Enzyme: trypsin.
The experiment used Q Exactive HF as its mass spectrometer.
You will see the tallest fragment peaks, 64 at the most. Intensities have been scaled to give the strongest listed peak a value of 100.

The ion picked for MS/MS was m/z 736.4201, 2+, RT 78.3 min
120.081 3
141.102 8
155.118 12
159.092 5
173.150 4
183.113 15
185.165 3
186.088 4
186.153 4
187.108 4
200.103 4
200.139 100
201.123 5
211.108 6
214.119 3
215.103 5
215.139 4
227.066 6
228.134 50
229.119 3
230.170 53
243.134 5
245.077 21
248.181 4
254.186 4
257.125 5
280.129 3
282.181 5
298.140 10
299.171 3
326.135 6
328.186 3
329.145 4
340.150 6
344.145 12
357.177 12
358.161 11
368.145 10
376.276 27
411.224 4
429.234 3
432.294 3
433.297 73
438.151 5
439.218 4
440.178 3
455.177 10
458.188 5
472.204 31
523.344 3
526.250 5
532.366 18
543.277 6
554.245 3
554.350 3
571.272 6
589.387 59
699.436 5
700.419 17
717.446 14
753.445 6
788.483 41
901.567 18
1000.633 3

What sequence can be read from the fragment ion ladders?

With m/z 736.4201 and charge 2+, the precursor has a neutral mass of 1470.826 Da.

y fragments, read from the C-terminus, starting with one water and one proton (19.018):
y1 376.276: +357.258 = K(+229.16)
y2 433.297: +57.021 = G
y3 532.366: +99.069 = V
y4 589.387: +57.021 = G
y5 717.446: +128.059 = Q
y6 788.483: +71.037 = A
y7 901.567: +113.084 = L/I
y8 1000.633: +99.066 = V
Final y -> MH+: 471.20 = a stretch that the mass alone does not identify

b series, N-terminal residue first, counted from a proton (1.007):
b2 228.134: +227.127 = a gap that fits A + R, or L/I + N, or Q + V (order open)
b3 357.177: +129.043 = E
b4 472.204: +115.027 = D
b5 571.272: +99.068 = V

Result: <227.127>EDVLAQGVGK[TMT6plex], incomplete where a mass is shown. Read L as L or I.

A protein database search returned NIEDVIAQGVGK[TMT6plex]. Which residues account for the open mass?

NI accounts for the 227.127 gap (calc. 227.127).
Peptide mass: 1470.824 Da (calculated).

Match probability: 0.99
Assigned peaks: y1 (376.28) | y2 (433.30) | y3 (532.37) | y4 (589.39) | y5 (717.45) | y6 (788.48) | y7 (901.57) | y8 (1000.63) | b2 (228.13) | b3 (357.18) | b4 (472.20) | b5 (571.27) | y5-NH3 (700.42) | b2-NH3 (211.11) | b3-NH3 (340.15) | b4-NH3 (455.18) | b5-NH3 (554.25) | a2 (200.14) | a5 (543.28) | int. QG (186.09) | int. DV-CO (187.11) | int. AQ (200.10) | int. GVG (214.12) | int. DV (215.10) | int. IE-CO (215.14) | int. ED-H2O (227.07) | int. IE (243.13) | int. ED (245.08) | int. AQG (257.13) | int. EDV-H2O (326.14) | int. DVI (328.19) | int. EDV (344.15) | int. IED (358.16) | whole tag (230.17)